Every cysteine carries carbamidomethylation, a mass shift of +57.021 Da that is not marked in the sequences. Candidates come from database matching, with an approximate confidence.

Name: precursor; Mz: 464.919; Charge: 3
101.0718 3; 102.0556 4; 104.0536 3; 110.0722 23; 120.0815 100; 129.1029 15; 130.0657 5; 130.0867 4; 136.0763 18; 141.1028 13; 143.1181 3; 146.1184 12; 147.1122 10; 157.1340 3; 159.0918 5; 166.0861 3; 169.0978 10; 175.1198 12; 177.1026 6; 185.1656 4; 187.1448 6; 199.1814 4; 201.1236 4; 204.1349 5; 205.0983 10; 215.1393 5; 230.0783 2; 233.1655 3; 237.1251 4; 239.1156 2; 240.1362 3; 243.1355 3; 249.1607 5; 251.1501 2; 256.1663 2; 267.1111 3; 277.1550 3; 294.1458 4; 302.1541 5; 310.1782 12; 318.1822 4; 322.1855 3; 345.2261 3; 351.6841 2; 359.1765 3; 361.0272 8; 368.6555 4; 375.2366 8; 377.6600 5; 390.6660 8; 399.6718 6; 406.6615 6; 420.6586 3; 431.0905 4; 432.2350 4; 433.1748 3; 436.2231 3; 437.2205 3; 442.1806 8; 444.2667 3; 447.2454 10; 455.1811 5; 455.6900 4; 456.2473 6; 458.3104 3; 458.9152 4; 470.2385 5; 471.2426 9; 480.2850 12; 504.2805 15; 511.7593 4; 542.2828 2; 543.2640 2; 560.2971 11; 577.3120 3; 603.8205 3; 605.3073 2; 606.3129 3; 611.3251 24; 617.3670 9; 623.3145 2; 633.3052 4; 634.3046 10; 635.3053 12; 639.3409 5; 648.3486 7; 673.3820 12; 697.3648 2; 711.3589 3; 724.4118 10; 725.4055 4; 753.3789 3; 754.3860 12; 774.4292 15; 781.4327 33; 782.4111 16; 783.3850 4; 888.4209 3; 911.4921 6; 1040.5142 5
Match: PAAIEHTIQWAR
Confidence: 99%
Chemical formula: C63H97N19O17 | Theoretical neutral mass: 1391.7310 Da | Intensity explained: 23% | Cleavages seen: 9 of 11 | Protein: Ubiquitin-like modifier-activating enzyme 6 (UBA6, A0AVT1) | Protein's organism: Homo sapiens | Measured neutral mass: 1391.735 Da | Specificity: one end was not made by the enzyme | Residues the ladder does not order: I4-E5, W10-A11
Annotated peaks: imm H (110.0722); y6+ (774.4292); a2+ (141.1028); y1+ (175.1198); y5+ (673.3820); y4+ (560.2971); b2+ (169.0978); y7-H2O++ (447.2454); y11++ (648.3486); y7+ (911.4921); y7++ (456.2473); imm W (159.0918); y11-H2O++ (639.3409); prec-H2O+++ (458.9152); y3+ (432.2350); imm E (102.0556); y8-H2O++ (511.7593); y9++ (577.3120); b3+ (240.1362); y10-H2O++ (603.8205); imm Q (101.0718); internal AAI (256.1663); y4-H2O+ (542.2828); b7-H2O++ (351.6841)

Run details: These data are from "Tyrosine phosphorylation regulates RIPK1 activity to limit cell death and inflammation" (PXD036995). The sample analysed here came from Homo sapiens. Experimental condition: strain: HEK293T; material: cells; genotype: overexpression of Flag-tagged human RIPK1; treatment: anti-Flag pull-down of Flag-RIPK1; extract: anti-Flag immunoprecipitate, in-gel tryptic digest. Protease used: trypsin. Mass spectrometer Orbitrap Fusion, fragmentation HCD.